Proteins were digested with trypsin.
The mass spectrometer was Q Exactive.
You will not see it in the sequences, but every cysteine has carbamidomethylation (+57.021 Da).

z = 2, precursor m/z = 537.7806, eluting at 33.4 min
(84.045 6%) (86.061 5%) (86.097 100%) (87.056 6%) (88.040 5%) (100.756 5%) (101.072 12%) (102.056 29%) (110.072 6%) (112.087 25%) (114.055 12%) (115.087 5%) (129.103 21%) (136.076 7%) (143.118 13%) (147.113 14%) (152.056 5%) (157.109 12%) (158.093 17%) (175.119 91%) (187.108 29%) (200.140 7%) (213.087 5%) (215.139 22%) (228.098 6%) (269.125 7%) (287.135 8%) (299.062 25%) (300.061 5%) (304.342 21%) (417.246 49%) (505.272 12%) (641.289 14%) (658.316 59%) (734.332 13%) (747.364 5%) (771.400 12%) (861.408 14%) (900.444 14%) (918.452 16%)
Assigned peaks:
y1: 175.119
y3: 417.246
y8: 918.452
b6: 658.316
b7: 771.400
b8: 900.444
y1-H2O: 157.109
y1-NH3: 158.093
y2-NH3: 287.135
b6-NH3: 641.289
imm. E-H2O: 84.045
imm. L/I: 86.097
imm. D: 88.040
imm. E: 102.056
imm. R-NH3: 112.087
Possible identities:
1. RSLEGDIER	60%
2. REKEDLER	35%